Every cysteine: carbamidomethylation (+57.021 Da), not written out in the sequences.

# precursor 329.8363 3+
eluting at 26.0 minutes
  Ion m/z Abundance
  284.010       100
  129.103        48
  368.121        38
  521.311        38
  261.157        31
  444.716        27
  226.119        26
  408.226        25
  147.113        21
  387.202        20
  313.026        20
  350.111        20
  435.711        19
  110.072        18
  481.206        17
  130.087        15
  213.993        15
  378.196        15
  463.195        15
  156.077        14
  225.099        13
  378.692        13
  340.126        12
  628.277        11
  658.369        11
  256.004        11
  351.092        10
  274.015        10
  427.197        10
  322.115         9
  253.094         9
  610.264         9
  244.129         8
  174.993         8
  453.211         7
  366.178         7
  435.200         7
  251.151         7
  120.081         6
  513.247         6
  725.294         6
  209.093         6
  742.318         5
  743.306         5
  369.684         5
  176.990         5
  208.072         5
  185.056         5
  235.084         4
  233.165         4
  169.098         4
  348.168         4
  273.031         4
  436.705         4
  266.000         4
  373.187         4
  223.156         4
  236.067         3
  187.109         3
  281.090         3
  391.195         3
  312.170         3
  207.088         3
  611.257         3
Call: VDN(+0.98)HLFNK - near certain
Precursor mass error: +5.0 ppm
Matched intensity: 46%
Order taken from the database: none
Peak assignments:
129.103 y1-H2O
368.121 int(DN(+0.98)H)
521.311 y4
261.157 y2
444.716 y7++
408.226 y3
147.113 y1
387.202 y6++
435.711 y7-H2O++
110.072 imm H
481.206 int(DN(+0.98)HL)
130.087 y1-NH3
378.692 y6-NH3++
658.369 y5
244.129 y2-NH3
366.178 int(N(+0.98)HL)
120.081 imm F
513.247 int(N(+0.98)HLF)
187.109 a2
391.195 y3-NH3

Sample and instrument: Sample species: Homo sapiens. Proteins were cut into peptides with trypsin. Fragmented using HCD.